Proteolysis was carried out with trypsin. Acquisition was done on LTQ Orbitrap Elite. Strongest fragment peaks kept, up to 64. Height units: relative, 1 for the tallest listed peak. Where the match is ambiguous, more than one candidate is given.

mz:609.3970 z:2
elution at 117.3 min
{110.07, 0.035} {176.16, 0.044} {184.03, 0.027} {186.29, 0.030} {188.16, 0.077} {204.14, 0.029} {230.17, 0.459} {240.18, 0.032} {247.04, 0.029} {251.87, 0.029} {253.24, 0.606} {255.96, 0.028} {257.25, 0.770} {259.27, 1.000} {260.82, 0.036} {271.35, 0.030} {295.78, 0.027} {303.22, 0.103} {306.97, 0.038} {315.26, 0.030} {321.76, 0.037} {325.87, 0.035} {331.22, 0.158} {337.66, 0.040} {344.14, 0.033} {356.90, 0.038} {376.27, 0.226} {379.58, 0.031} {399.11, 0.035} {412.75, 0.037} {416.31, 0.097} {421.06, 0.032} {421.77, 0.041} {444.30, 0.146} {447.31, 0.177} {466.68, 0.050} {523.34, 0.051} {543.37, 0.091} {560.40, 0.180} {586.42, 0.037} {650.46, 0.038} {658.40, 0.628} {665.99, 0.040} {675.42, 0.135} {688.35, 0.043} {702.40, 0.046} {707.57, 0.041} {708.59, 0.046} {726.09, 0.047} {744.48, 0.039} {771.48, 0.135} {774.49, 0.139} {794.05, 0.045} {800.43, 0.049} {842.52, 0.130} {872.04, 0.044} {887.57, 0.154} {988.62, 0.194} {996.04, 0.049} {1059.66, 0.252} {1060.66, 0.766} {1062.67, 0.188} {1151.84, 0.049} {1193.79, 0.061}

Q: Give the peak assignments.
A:
y1 +K(+229.16): 376.27
y2 +A: 447.31
y3 +I: 560.40
y4 +D: 675.42
y5 +V: 774.49
y6 +L: 887.57
b1 +(+229.16)-T: 331.22
b2 +L: 444.30
b3 +V: 543.37
b4 +D: 658.40
b5 +I: 771.48
b6 +A: 842.52
a1: 303.22
a2: 416.31
whole tag: 230.17

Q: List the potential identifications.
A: (+229.16)-TLVDIAK(+229.16) [98%]

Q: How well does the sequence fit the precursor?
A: The expected m/z is 609.3971, making the error -0.2 ppm.

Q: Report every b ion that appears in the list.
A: b1, b2, b3, b4, b5 and b6.

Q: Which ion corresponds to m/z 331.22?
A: m/z: 331.22 | Ion: b1 | Description: the first residue (T), charge 1+